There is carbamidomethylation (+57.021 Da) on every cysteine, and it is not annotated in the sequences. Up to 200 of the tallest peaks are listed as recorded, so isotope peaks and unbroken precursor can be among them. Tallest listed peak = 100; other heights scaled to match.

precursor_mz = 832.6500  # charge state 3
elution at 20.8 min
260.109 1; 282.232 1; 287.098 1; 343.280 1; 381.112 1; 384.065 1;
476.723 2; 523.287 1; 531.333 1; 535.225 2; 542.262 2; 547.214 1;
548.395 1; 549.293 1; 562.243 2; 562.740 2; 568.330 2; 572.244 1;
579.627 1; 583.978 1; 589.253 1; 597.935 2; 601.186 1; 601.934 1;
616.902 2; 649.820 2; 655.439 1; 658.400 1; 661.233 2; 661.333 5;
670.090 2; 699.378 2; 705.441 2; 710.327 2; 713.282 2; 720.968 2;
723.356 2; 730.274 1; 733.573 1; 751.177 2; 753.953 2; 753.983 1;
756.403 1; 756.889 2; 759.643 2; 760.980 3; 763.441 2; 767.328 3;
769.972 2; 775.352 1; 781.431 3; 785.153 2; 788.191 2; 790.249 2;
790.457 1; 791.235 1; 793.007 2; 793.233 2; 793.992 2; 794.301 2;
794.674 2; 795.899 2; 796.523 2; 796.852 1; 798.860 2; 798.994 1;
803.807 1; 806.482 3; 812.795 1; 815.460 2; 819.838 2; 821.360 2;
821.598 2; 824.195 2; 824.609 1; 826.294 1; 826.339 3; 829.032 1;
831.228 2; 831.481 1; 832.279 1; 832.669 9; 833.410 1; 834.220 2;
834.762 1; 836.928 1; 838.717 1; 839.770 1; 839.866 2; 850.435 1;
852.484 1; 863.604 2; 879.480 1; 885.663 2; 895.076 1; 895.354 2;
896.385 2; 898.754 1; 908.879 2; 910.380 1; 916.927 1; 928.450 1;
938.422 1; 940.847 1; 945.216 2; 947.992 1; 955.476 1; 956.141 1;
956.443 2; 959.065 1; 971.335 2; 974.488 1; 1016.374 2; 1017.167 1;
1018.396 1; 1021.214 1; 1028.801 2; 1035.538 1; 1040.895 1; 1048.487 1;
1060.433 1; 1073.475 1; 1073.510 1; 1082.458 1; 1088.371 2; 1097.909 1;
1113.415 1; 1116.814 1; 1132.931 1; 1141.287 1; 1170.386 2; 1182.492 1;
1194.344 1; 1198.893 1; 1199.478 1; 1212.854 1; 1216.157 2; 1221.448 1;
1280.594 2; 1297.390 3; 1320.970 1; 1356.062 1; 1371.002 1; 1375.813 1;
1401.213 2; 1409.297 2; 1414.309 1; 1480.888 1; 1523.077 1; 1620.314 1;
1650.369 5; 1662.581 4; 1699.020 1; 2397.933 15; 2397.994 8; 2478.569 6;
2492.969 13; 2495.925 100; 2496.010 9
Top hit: DDEEKPKIEDVGS[Phospho]DEEDDS[Phospho]GK
How sure: weak, 60%
Ions assigned: 601.186 y5; 649.820 b11++; 794.301 y20+++; 955.476 b8; 1097.909 b19-H3PO4++; 1141.287 y9; 1280.594 b11-H2O; 1297.390 y11; 2495.925 precursor

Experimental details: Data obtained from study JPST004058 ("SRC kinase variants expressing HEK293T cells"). Sample origin: Homo sapiens. Sample details: strain: HEK293T; material: cell lysate; extract: TiO2 phosphopeptide enrichment. Digestion enzyme: trypsin.